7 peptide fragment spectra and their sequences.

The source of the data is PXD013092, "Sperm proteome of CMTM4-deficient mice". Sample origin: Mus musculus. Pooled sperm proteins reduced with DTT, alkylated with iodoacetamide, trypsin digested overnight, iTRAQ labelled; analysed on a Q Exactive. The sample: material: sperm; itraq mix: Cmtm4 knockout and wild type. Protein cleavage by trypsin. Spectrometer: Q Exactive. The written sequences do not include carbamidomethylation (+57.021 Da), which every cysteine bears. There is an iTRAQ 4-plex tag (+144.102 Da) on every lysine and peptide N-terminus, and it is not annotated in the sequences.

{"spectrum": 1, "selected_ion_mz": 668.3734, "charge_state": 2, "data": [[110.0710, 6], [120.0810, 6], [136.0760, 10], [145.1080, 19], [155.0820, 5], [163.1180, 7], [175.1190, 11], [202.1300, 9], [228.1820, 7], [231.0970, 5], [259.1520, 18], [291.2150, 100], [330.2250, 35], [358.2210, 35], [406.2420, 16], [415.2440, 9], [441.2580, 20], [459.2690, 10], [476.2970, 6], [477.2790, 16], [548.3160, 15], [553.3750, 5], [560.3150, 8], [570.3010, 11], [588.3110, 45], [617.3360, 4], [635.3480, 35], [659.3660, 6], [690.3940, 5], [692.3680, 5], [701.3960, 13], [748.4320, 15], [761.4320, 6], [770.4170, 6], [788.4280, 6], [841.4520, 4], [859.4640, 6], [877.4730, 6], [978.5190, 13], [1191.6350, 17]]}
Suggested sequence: GGVTEISAADK
Confidence: 99%
Modified residues: only the fixed ones; Calculated monoisotopic mass: 1334.7285 Da
Assignments: y1 (291.2150), y2 (406.2420), y3 (477.2790), y4 (548.3160), y5 (635.3480), y6 (748.4320), y7 (877.4730), y8 (978.5190), b1 (202.1300), b2 (259.1520), b3 (358.2210), b4 (459.2690), b5 (588.3110), b6 (701.3960), b7 (788.4280), b8 (859.4640), y5-H2O (617.3360), b4-H2O (441.2580), b5-H2O (570.3010), b7-H2O (770.4170), b8-H2O (841.4520), a3 (330.2250), a5 (560.3150), parent-H2O 2+ (659.3660), internal TE (231.0970), tag ion (145.1080)

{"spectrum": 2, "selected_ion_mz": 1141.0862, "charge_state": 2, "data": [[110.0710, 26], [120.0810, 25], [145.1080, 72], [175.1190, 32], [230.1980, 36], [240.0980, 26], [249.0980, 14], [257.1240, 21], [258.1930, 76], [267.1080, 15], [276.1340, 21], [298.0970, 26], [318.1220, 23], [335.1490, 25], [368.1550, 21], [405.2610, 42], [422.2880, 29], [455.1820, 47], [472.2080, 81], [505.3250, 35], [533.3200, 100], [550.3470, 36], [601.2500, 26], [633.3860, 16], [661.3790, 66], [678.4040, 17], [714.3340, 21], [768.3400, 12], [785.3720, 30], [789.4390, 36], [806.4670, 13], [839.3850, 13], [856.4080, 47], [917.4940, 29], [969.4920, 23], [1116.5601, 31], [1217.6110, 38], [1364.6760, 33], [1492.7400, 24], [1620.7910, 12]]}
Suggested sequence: LFQQQQFTFIAALEHCR
Confidence: 99%
Modified residues: only the fixed ones; Calculated monoisotopic mass: 2280.1595 Da
Assignments: y1 (175.1190), y2 (335.1490), y3 (472.2080), y4 (601.2500), y5 (714.3340), y6 (785.3720), y7 (856.4080), y8 (969.4920), y9 (1116.5601), y10 (1217.6110), y11 (1364.6760), y12 (1492.7400), y13 (1620.7910), b1 (258.1930), b2 (405.2610), b3 (533.3200), b4 (661.3790), b5 (789.4390), b6 (917.4940), y2-NH3 (318.1220), y3-NH3 (455.1820), y6-NH3 (768.3400), y7-NH3 (839.3850), a1 (230.1980), a3 (505.3250), a4 (633.3860), internal EH-H2O (249.0980), internal QQ (257.1240), internal EH (267.1080), internal FQ (276.1340), internal HC (298.0970), Imm-H (110.0710), Imm-F (120.0810), tag ion (145.1080)

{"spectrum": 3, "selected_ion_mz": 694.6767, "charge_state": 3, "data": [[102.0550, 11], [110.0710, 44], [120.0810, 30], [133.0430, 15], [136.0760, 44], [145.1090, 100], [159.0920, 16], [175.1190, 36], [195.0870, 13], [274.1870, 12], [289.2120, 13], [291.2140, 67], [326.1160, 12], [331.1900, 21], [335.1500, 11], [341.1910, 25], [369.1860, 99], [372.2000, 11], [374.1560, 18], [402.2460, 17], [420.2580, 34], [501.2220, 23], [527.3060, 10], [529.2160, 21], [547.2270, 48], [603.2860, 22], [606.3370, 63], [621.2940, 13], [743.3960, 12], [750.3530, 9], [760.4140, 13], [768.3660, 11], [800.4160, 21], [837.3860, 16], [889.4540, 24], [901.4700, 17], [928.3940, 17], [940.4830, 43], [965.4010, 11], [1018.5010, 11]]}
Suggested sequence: WLTTNEEYTGHWEK
Confidence: 99%
Modified residues: only the fixed ones; Calculated monoisotopic mass: 2081.0098 Da
Assignments: y1 (291.2140), y2 (420.2580), y3 (606.3370), y4 (743.3960), y4 2+ (372.2000), y5 (800.4160), y6 (901.4700), b1 (331.1900), b5 (760.4140), b6 (889.4540), b7 (1018.5010), y1-NH3 (274.1870), y2-H2O (402.2460), b3-H2O (527.3060), internal GH (195.0870), Imm-E (102.0550), Imm-H (110.0710), Imm-Y (136.0760), Imm-W (159.0920), tag ion (145.1090)

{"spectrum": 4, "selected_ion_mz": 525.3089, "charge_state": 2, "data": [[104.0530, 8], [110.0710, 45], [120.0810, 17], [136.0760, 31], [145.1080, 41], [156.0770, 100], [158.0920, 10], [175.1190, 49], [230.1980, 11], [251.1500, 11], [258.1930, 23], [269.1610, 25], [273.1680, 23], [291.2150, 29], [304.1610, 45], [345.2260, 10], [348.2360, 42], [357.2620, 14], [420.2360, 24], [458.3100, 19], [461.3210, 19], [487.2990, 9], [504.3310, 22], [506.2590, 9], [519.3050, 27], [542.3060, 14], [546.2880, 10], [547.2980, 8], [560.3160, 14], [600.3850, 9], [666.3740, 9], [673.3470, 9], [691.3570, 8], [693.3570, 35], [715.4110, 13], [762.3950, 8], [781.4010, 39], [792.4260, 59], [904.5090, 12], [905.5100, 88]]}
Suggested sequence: LVFLEER
Confidence: 99%
Modified residues: only the fixed ones; Calculated monoisotopic mass: 1048.6039 Da
Assignments: y1 (175.1190), y2 (304.1610), y4 (546.2880), y5 (693.3570), y6 (792.4260), b1 (258.1930), b2 (357.2620), b3 (504.3310), y1-NH3 (158.0920), a1 (230.1980), Imm-F (120.0810), tag ion (145.1080)

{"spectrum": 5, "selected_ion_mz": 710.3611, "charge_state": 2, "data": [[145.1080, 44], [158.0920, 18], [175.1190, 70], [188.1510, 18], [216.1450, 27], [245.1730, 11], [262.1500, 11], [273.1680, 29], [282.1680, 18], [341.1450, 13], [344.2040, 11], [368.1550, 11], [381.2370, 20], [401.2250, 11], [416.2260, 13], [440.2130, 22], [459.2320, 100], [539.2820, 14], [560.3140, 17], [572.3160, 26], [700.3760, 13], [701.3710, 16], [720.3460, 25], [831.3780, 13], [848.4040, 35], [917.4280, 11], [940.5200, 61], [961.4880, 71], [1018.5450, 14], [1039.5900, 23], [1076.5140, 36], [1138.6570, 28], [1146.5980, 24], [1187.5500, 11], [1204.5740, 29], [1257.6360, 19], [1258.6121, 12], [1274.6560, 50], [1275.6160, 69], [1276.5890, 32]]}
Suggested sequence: AQDIQCGLQSR
Confidence: 99%
Modified residues: only the fixed ones; Calculated monoisotopic mass: 1418.7058 Da
Assignments: y1 (175.1190), y2 (262.1500), y5 (560.3140), y6 (720.3460), y7 (848.4040), y8 (961.4880), y9 (1076.5140), y10 (1204.5740), b1 (216.1450), b2 (344.2040), b3 (459.2320), b4 (572.3160), b5 (700.3760), b7 (917.4280), y1-NH3 (158.0920), y7-NH3 (831.3780), y10-NH3 (1187.5500), a1 (188.1510), tag ion (145.1080)

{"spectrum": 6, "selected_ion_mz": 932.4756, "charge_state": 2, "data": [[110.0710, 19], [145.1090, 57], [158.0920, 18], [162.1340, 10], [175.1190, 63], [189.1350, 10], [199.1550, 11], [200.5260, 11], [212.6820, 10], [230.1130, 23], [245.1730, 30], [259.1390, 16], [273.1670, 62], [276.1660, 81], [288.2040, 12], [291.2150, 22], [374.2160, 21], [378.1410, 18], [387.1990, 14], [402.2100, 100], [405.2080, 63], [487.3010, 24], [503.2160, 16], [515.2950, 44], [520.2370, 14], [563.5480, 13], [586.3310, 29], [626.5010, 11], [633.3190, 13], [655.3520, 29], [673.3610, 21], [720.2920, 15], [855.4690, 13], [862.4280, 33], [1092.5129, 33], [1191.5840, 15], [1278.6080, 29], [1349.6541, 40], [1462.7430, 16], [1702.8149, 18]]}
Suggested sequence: QEIASVTETQIDETR
Confidence: 99%
Modified residues: only the fixed ones; Calculated monoisotopic mass: 1862.9343 Da
Assignments: y1 (175.1190), y2 (276.1660), y3 (405.2080), y4 (520.2370), y5 (633.3190), y7 (862.4280), y9 (1092.5129), y10 (1191.5840), y11 (1278.6080), y12 (1349.6541), y13 (1462.7430), b1 (273.1670), b2 (402.2100), b3 (515.2950), b4 (586.3310), b5 (673.3610), y1-NH3 (158.0920), y2-NH3 (259.1390), y3-H2O (387.1990), y4-NH3 (503.2160), b5-H2O (655.3520), b7-H2O (855.4690), a1 (245.1730), a2 (374.2160), a3 (487.3010), internal TQ (230.1130), tag ion (145.1090)

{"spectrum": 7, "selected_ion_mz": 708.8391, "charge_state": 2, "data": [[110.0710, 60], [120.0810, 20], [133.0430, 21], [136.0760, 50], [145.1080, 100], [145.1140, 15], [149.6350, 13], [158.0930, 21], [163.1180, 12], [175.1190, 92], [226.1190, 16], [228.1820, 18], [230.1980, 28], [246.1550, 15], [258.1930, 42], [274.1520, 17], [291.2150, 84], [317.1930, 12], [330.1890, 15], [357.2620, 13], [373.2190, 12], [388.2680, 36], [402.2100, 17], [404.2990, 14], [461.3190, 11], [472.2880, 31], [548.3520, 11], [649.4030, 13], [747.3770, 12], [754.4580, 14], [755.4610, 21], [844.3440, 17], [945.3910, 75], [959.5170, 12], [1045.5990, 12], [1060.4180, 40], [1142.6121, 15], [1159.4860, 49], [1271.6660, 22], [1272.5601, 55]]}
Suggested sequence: LVDTCYQSMR
Confidence: 99%
Modified residues: only the fixed ones; Calculated monoisotopic mass: 1415.6659 Da
Assignments: y1 (175.1190), y6 (844.3440), y7 (945.3910), y8 (1060.4180), y9 (1159.4860), b1 (258.1930), b2 (357.2620), b3 (472.2880), y1-NH3 (158.0930), a1 (230.1980), Imm-C(cam) (133.0430), Imm-Y (136.0760), tag ion (145.1080)